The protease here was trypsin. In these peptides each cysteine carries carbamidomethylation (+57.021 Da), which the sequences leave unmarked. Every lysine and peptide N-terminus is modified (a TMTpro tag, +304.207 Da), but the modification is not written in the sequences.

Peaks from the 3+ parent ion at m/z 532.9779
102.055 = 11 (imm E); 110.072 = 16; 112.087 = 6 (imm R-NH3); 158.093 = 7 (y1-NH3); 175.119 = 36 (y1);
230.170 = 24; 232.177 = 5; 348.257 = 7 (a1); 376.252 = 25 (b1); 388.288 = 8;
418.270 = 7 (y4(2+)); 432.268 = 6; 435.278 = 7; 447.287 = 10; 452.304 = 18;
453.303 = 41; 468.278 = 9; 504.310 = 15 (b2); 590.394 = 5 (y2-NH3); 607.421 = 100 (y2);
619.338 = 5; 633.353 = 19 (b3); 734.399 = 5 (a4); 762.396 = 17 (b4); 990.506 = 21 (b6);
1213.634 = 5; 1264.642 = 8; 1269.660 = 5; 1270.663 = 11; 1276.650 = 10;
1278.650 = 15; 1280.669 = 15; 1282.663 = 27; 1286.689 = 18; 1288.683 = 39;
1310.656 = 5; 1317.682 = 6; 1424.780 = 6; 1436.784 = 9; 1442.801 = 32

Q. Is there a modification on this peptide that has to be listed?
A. The answer is no.

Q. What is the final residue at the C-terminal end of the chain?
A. R, that is, arginine.

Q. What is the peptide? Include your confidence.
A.
  AQEEIDKR (0.99)

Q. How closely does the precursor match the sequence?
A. Theoretical m/z 532.9782; mass error -0.6 ppm.

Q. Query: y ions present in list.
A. y1, y2 and y4.

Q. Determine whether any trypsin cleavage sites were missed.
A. 1 missed, following K7.

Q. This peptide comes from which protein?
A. Flavin-containing monooxygenase 5 (FMO5, P49326), residues 412 to 419.